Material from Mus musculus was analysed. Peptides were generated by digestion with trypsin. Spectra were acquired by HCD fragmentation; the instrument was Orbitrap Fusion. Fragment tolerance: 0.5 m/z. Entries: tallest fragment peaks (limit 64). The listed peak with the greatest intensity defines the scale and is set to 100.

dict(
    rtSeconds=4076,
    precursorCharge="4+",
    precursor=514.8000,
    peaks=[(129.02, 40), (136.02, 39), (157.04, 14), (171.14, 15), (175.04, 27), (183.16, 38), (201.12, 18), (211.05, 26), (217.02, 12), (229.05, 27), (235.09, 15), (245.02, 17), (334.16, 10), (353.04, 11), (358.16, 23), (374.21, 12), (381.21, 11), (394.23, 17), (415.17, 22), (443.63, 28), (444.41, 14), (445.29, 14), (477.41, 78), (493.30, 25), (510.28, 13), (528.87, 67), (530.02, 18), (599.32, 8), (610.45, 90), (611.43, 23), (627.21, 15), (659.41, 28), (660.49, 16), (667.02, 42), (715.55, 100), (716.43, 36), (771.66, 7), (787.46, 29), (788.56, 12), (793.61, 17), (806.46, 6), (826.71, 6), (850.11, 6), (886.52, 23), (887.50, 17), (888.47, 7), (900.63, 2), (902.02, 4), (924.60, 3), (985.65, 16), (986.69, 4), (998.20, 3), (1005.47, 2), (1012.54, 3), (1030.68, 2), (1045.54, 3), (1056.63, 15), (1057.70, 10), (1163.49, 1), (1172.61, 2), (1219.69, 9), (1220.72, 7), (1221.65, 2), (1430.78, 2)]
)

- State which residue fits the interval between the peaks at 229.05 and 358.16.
  The spacing of 129.11 matches glutamate (E), whose residue mass is 129.04.

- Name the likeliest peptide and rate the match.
  LDELGVPLYAVVKEQVKR
Confidence: 99%

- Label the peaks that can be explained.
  {"136.02": "immonium Y", "157.04": "y1-H2O", "175.04": "y1", "201.12": "a2", "211.05": "b2-H2O", "229.05": "b2", "353.04": "y9+++", "358.16": "b3", "394.23": "y6++", "477.41": "y12+++", "493.30": "y8++", "528.87": "y9++", "599.32": "a6", "610.45": "y10++", "627.21": "b6", "659.41": "y5", "667.02": "y11++", "715.55": "y12++", "787.46": "y6", "788.56": "y6 13C", "793.61": "y14++", "850.11": "y15++", "886.52": "y7", "985.65": "y8", "986.69": "y8 13C", "1056.63": "y9", "1057.70": "y9 13C", "1219.69": "y10", "1220.72": "y10 13C"}

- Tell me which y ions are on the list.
  y1, y5, y6, y7, y8, y9, y10, y11, y12, y14 and y15.

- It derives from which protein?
  Peroxiredoxin-like 2A (Prxl2a, Q9CYH2), residues 91 to 108.

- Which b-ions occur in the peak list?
  b2, b3 and b6.